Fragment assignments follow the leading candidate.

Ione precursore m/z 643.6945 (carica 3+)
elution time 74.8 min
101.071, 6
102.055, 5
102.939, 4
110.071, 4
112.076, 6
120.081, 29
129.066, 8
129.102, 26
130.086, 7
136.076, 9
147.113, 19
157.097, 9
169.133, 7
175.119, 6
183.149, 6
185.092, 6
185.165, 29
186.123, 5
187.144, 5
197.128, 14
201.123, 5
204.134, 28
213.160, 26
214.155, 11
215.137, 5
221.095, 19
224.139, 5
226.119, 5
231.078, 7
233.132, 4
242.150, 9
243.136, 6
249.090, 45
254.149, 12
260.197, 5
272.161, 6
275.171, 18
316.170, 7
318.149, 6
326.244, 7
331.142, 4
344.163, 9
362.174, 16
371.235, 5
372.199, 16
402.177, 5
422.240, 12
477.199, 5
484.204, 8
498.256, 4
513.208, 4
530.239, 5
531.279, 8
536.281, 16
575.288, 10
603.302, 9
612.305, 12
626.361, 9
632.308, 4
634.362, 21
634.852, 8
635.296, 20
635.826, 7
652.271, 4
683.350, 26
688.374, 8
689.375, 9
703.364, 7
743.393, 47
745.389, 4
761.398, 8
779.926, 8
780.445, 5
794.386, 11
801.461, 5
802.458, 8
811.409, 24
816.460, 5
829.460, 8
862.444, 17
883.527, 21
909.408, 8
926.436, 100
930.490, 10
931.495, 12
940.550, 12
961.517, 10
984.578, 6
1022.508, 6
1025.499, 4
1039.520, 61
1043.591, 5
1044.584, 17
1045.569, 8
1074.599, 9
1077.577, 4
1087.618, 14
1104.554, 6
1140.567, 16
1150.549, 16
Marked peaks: y1 (147.113), y2 (260.197), y6 (743.393), y6++ (372.199), y9 (1104.554), y13++ (779.926), y14++ (829.460), b3 (272.161), b9 (940.550), b10 (1087.618), y1-H2O (129.102), y1-NH3 (130.086), b3-H2O (254.149), Imm-Q (101.071), Imm-E (102.055), Imm-F (120.081)
Peptide matches: {"ASIVLVNKDFVPEQEIK": "confident, 99%"}
Modifications: none | Chemical formula: C88H145N21O27 | Calculated mass: 1928.0619 Da | Precursor error: -0.1 ppm | Bond coverage: 8 of 16 | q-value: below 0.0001 | Protein match: UDP-3-O-acylglucosamine N-acyltransferase (lpxD, A0A414LBL6) | Location: 55-71 | Protein's organism: Bacteroides intestinalis | Observed mass: 1928.062 Da | Order taken from the database: A1-I3, L5-K8, P12-E15
Probably co-isolated: M(ox)TIDQFNFAGK (2+), giving y2 (204.134), b2 (249.090), y3 (275.171), b3 (362.174), y4 (422.240), b4 (477.199), y5 (536.281), y6 (683.350), y7 (811.409), y8 (926.436), y9 (1039.520), y10 (1140.567)

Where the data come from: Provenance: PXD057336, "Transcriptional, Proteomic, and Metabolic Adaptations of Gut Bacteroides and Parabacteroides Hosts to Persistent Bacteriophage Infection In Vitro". Protein cleavage by trypsin. The mass spectrometer used was Orbitrap Exploris 480, with HCD as the fragmentation method.